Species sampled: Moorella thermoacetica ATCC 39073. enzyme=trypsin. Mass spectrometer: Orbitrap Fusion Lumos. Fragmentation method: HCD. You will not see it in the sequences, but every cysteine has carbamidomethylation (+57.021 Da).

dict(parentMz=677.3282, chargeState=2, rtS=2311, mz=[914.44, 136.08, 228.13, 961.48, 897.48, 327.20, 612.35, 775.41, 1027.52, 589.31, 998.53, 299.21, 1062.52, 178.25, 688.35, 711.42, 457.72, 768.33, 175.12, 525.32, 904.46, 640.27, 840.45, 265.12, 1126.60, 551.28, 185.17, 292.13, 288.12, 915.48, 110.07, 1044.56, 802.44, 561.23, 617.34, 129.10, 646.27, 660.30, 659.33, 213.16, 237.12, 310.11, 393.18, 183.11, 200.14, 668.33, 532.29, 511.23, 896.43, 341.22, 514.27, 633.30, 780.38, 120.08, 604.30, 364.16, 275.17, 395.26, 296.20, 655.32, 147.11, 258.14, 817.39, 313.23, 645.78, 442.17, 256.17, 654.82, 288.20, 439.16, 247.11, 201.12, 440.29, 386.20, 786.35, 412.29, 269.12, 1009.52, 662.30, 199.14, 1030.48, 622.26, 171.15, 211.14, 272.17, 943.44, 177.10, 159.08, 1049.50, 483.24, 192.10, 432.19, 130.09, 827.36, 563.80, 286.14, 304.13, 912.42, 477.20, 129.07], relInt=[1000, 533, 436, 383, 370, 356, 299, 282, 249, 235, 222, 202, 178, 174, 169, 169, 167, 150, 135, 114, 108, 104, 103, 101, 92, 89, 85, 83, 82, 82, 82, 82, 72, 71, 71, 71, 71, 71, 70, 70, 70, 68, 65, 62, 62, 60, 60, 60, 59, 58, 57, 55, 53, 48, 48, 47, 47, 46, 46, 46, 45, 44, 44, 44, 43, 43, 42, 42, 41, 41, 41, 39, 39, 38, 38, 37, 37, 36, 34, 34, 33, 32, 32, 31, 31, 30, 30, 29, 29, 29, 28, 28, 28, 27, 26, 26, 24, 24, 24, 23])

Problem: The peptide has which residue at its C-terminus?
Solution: R (arginine).

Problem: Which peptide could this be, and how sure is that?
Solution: GAYTGEVSGPM(ox)LR
Match probability: 99%

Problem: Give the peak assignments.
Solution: b2 (129.07); imm(Y) (136.08); y1 (175.12); internal GEV (286.14); internal TGE (288.12); y2 (288.20); b3 (292.13); b4 (393.18); b5-18 (432.19); y5-64 (525.32); y4 (532.29); b6-18 (561.23); y5 (589.31); y11-18^2+ (604.30); y6-64 (612.35); b7-18 (660.30); precursor-18^2+ (668.33); y7-64 (711.42); y7 (775.41); y8-64 (840.45); y9-64 (897.48); y8 (904.46); y9 (961.48); y10-64 (998.53); y10 (1062.52)